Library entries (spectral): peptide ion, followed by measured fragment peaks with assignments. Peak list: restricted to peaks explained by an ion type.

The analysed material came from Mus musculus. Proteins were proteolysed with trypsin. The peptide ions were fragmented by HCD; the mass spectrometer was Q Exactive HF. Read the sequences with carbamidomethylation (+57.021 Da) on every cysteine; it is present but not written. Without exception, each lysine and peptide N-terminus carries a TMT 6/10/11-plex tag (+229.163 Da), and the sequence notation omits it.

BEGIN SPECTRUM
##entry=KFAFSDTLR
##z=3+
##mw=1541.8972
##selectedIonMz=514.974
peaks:
peak_mz 120.081 | int 35 | label imm(F)
peak_mz 158.092 | int 22 | label y(1)-17
peak_mz 175.119 | int 98 | label y(1)
peak_mz 230.171 | int 100 | label intact tag
peak_mz 271.177 | int 4 | label y(2)-17
peak_mz 288.203 | int 14 | label y(2)
peak_mz 294.217 | int 4 | label b(1)^2+
peak_mz 367.752 | int 5 | label b(2)^2+
peak_mz 389.251 | int 60 | label y(3)
peak_mz 403.271 | int 5 | label b(3)^2+
peak_mz 568.828 | int 4 | label b(6)-18^2+
peak_mz 577.834 | int 30 | label b(6)^2+
peak_mz 591.309 | int 4 | label y(5)
peak_mz 809.413 | int 5 | label y(7)
peak_mz 956.483 | int 6 | label y(8)
END SPECTRUM
Conf.: 99%